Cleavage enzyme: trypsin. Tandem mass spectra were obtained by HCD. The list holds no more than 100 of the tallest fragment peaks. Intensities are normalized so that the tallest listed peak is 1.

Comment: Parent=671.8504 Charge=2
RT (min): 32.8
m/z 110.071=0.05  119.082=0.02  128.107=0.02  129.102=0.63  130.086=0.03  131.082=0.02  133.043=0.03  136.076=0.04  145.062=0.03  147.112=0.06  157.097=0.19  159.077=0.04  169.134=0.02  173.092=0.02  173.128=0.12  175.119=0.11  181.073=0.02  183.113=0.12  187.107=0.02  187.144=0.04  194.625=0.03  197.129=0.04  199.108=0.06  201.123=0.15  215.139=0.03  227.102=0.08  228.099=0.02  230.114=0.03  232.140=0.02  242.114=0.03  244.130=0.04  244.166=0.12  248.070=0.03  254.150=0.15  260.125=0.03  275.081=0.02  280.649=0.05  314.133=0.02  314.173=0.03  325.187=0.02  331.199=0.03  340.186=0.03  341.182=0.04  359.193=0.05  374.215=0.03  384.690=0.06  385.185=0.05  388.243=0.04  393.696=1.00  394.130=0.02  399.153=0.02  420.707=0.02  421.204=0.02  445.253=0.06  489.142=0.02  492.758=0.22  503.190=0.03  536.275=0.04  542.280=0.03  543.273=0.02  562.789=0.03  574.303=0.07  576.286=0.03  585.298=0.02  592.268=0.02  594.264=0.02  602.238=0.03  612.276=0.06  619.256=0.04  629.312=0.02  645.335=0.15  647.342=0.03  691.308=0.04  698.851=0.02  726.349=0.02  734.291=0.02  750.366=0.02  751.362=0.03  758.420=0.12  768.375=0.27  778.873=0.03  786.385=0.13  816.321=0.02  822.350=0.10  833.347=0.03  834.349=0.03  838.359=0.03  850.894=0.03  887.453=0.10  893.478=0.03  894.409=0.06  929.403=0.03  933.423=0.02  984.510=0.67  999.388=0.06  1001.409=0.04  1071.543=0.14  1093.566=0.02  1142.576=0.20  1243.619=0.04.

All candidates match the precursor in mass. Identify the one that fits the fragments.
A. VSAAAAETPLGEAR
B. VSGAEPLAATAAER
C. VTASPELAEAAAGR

It's C: VTASPELAEAAAGR.

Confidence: very strong
Peak annotations:
* 173.128 = a2
* 175.119 = y1
* 183.113 = b2-H2O
* 201.123 = b2
* 232.140 = y2
* 242.114 = internal-TAS-H2O
* 244.166 = a3
* 254.150 = b3-H2O
* 260.125 = internal-TAS
* 314.133 = internal-SPE
* 314.173 = internal-ELA
* 331.199 = a4
* 340.186 = internal-PEL
* 341.182 = b4-H2O
* 359.193 = b4
* 374.215 = y4
* 445.253 = y5
* 492.758 = y10²⁺
* 536.275 = y11²⁺
* 562.789 = y12-H2O²⁺
* 574.303 = y6
* 585.298 = b6
* 645.335 = y7
* 758.420 = y8
* 887.453 = y9
* 984.510 = y10
* 1071.543 = y11
* 1093.566 = b12-H2O
* 1142.576 = y12
* 1243.619 = y13